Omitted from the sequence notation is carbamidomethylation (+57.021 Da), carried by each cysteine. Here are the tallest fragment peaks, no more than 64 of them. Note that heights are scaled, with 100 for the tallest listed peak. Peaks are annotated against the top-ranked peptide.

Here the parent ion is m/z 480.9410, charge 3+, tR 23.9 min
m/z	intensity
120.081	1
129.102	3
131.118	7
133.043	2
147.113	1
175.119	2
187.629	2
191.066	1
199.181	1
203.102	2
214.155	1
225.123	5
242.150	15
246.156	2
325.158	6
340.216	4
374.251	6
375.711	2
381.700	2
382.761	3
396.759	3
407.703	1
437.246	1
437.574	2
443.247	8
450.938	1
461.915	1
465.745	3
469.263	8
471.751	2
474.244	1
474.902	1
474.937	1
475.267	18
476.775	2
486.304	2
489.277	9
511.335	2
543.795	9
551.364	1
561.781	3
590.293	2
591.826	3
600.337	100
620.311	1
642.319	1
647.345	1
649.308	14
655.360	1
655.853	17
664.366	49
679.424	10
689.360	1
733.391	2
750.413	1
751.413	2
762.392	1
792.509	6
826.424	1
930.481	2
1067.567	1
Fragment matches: 175.119 (y1), 246.156 (y2), 374.251 (y3), 187.629 (y3^2), 489.277 (y4), 649.308 (y5), 325.158 (y5^2), 762.392 (y6), 381.700 (y6^2), 930.481 (y8), 465.745 (y8^2), 543.795 (y9^2), 600.337 (y10^2), 664.366 (y11^2), 443.247 (y11^3), 242.150 (b2), 511.335 (b4), 679.424 (b6), 340.216 (b6^2), 792.509 (b7), 396.759 (b7^2), 476.775 (b8^2), 1067.567 (b9), 591.826 (y10-NH3^2), 655.360 (y11-H2O^2), 655.853 (y11-NH3^2), 225.123 (b2-NH3), 214.155 (a2), 474.937 (parent-H2O^3), 475.267 (parent-NH3^3), 133.043 (immonium C(cam))
Proposed peptides: {"LQLRPAICDKAR": "confident, 99%"}
Mods: only the fixed ones; Chemical formula: C61H109N21O17S; Explained intensity: 84%; Bond coverage: 10 of 11

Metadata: Conditions of this sample: run type: standard. Fragmentation technique: HCD. Origin: chemical peptide synthesis.